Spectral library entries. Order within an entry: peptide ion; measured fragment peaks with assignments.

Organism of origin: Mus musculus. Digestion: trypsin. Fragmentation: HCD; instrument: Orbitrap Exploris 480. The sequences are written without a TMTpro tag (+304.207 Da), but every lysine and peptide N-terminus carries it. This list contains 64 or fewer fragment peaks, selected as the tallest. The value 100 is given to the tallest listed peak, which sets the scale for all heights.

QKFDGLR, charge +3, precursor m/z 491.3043
(120.082 10.5) Imm-F
(123.118 4.1)
(143.119 3.7)
(158.094 14.0) y1-NH3
(171.114 3.5)
(175.120 41.9) y1
(216.125 3.8)
(230.172 8.6)
(232.179 3.1)
(233.182 4.8)
(271.178 2.7) y2-NH3
(284.188 3.2)
(284.685 3.5)
(305.216 9.8) whole tag
(310.190 3.5)
(328.200 4.6) y3-NH3
(345.227 100.0) y3
(388.291 4.5)
(404.285 3.2)
(418.301 3.0)
(433.276 6.6) b1
(433.295 8.7) b2++
(564.344 14.8) b4++
(592.855 10.4) b5++
(607.324 4.5) y5
(622.371 3.1)
(647.373 4.4)
(649.884 2.9)
(650.380 3.1)
(655.388 13.9)
(655.886 32.7)
(658.391 20.7)
(658.893 28.9)
(671.887 3.1)
(966.546 4.5)
(967.539 7.1)
(971.553 3.2)
(972.561 5.4)
(1061.563 2.8)
(1078.586 3.1)
(1079.589 3.8)
(1087.618 2.9)
(1088.616 5.7)
(1131.611 3.1)
(1132.598 7.7)
(1139.615 2.8)
(1142.629 4.0)
(1144.636 4.6)
(1147.630 12.8)
(1149.626 30.4)
(1151.624 33.4)
(1155.643 15.0)
(1157.645 16.8)
(1159.654 20.0)
(1161.663 25.1)
(1163.660 15.6)
(1175.627 3.0)
(1177.621 7.3)
(1180.623 7.0)
(1182.624 4.1)
(1183.636 5.1)
(1187.650 3.8)
(1189.655 2.8)
(1190.663 3.5)
Confidence in the match: 0.95